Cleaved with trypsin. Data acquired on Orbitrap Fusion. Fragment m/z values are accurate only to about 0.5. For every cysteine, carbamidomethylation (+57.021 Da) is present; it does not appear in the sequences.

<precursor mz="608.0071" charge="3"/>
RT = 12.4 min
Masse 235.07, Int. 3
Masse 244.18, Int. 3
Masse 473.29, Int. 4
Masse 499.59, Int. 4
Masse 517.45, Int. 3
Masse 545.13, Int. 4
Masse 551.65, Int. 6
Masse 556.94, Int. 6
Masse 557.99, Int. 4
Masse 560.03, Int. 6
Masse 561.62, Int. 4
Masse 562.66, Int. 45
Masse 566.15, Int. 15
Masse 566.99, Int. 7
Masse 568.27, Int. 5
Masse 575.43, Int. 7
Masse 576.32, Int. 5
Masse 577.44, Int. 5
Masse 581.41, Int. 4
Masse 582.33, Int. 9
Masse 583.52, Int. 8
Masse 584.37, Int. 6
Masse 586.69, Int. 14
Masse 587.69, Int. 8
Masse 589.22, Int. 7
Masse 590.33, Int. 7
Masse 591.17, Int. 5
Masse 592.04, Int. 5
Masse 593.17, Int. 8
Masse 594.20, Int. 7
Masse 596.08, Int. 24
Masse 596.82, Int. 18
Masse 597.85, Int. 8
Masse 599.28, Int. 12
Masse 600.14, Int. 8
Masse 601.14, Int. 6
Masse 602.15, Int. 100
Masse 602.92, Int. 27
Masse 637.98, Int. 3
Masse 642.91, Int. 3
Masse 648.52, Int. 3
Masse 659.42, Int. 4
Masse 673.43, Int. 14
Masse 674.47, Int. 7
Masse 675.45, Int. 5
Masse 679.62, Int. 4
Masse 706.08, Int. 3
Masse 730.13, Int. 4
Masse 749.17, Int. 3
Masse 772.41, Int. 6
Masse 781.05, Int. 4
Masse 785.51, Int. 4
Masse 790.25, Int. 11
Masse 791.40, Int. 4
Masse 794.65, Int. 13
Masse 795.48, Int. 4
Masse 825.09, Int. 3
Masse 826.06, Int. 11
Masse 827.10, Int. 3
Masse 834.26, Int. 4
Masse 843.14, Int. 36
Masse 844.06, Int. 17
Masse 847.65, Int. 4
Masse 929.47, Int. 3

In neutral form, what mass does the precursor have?
The expression (m/z − 1.00728) × 3 evaluates to 1820.999 Da.

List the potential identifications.
HPELKESQTVSITKPK
Confidence: 99%
Not ruled out: none

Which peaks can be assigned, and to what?
b2 = 235.07, y2 = 244.18, y4 = 473.29, y15+++ = 562.66, y5 = 586.69, precursor-H2O+++ = 602.15, y6 = 673.43, y6 isotope = 674.47, y7 = 772.41, b14++ = 790.25, y14++ = 794.65, y15++ = 843.14

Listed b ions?
b2 and b14.

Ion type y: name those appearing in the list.
y2, y4, y5, y6, y7, y14 and y15.